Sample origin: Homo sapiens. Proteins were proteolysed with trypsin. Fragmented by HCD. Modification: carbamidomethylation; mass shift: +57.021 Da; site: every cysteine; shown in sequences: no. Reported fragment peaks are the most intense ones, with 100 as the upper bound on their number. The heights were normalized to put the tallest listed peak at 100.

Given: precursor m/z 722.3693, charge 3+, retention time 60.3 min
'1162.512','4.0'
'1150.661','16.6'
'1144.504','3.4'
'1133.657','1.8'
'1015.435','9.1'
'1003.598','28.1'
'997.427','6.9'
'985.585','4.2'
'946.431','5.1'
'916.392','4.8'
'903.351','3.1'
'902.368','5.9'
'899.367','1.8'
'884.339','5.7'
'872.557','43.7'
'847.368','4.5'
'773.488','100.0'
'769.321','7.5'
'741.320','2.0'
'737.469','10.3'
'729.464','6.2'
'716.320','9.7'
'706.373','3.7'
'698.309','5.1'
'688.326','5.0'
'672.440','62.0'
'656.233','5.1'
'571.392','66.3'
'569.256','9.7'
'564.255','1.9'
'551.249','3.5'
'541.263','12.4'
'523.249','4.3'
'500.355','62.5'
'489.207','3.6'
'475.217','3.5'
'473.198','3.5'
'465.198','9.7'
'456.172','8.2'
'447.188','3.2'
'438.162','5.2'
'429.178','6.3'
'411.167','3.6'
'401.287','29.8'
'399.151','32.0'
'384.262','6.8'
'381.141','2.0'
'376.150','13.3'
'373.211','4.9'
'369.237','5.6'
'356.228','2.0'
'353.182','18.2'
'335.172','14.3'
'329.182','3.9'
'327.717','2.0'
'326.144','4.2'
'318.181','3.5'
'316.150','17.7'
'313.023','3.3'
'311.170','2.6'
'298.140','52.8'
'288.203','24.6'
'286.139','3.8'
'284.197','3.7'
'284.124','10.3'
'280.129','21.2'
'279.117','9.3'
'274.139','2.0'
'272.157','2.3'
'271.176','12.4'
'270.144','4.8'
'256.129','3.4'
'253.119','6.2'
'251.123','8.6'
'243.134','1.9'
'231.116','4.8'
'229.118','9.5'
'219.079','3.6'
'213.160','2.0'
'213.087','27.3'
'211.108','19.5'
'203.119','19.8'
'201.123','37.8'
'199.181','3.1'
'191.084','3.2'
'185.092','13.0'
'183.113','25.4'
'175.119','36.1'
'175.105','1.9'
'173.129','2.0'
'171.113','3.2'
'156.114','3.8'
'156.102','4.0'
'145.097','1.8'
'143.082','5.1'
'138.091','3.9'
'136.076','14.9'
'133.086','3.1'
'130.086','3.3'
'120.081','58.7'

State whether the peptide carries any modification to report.
The answer is no.

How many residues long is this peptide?
Residues: 20.

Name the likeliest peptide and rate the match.
EVSMPDADGLFMVTTAVIIR, 0.99

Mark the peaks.
120.08 [imm(F)], 171.11 [GL internal], 175.12 [y1], 185.09 [PD-28 internal], 191.08 [SM-28 internal], 201.12 [a2], 203.12 [MV-28 internal], 211.11 [b2-18], 213.09 [PD internal], 213.16 [VI internal], 219.08 [SM internal], 229.12 [b2], 231.12 [MV internal], 251.12 [FM-28 internal], 256.13 [TTA-18 internal], 271.18 [y2-17], 274.14 [TTA internal], 279.12 [FM internal], 284.12 [PDA internal], 284.20 [AVI internal], 286.14 [DGL internal], 288.20 [y2], 298.14 [b3-18], 316.15 [b3], 318.18 [GLF internal], 327.72 [y6-18^2+], 373.21 [VTTA internal], 384.26 [y3-17], 399.15 [PDAD internal], 401.29 [y3], 429.18 [b4-18], 447.19 [b4], 456.17 [PDADG internal], 500.36 [y4], 569.26 [PDADGL internal], 571.39 [y5], 672.44 [y6], 773.49 [y7], 872.56 [y8], 884.34 [b9-18], 985.59 [y9-18], 997.43 [b10-18], 1003.60 [y9], 1015.44 [b10], 1144.50 [b11-18], 1150.66 [y10], 1162.51 [b11]